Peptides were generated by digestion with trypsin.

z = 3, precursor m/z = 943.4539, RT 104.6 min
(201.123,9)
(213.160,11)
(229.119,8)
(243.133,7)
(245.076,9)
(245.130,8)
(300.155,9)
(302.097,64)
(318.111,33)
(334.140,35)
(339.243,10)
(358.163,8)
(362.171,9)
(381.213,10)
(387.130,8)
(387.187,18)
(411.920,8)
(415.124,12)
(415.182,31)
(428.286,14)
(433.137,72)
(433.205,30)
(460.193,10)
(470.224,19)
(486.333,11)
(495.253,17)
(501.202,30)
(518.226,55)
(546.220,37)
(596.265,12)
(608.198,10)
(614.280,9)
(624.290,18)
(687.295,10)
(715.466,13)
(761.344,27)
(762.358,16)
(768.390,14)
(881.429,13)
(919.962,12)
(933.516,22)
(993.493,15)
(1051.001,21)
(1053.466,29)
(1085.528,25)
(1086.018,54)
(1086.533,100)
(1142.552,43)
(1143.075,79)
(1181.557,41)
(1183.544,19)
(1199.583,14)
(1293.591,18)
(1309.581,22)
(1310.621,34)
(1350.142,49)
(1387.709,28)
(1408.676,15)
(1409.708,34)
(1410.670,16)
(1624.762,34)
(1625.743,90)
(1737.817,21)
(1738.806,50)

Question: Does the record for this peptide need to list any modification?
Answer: No reportable modification.

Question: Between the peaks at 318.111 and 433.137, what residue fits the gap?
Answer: The distance between the peaks is 115.026, which fits the residue mass of aspartate (D), 115.027.

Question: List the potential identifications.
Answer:
1. MGEDLIADFVISEVQKYEHENFSK 0.99

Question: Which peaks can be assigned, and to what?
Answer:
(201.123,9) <unknown>
(213.160,11) <unknown>
(229.119,8) <unknown>
(243.133,7) <unknown>
(245.076,9) <unknown>
(245.130,8) <unknown>
(300.155,9) <internal IAD>
(302.097,64) <internal GED>
(318.111,33) <b3>
(334.140,35) <internal ADF>
(339.243,10) <unknown>
(358.163,8) <unknown>
(362.171,9) <internal DFV>
(381.213,10) <y3>
(387.130,8) <unknown>
(387.187,18) <unknown>
(411.920,8) <unknown>
(415.124,12) <b4-H2O>
(415.182,31) <internal GEDL>
(428.286,14) <unknown>
(433.137,72) <b4>
(433.205,30) <internal ADFV>
(460.193,10) <unknown>
(470.224,19) <unknown>
(486.333,11) <unknown>
(495.253,17) <y4>
(501.202,30) <unknown>
(518.226,55) <y8-H2O^2>
(546.220,37) <b5>
(596.265,12) <unknown>
(608.198,10) <unknown>
(614.280,9) <unknown>
(624.290,18) <y5>
(687.295,10) <unknown>
(715.466,13) <unknown>
(761.344,27) <y6>
(762.358,16) <unknown>
(768.390,14) <unknown>
(881.429,13) <unknown>
(919.962,12) <unknown>
(933.516,22) <unknown>
(993.493,15) <unknown>
(1051.001,21) <unknown>
(1053.466,29) <y8>
(1085.528,25) <y18^2>
(1086.018,54) <unknown>
(1086.533,100) <unknown>
(1142.552,43) <unknown>
(1143.075,79) <unknown>
(1181.557,41) <y9>
(1183.544,19) <unknown>
(1199.583,14) <unknown>
(1293.591,18) <unknown>
(1309.581,22) <unknown>
(1310.621,34) <unknown>
(1350.142,49) <unknown>
(1387.709,28) <unknown>
(1408.676,15) <y11>
(1409.708,34) <unknown>
(1410.670,16) <unknown>
(1624.762,34) <y13>
(1625.743,90) <unknown>
(1737.817,21) <y14>
(1738.806,50) <unknown>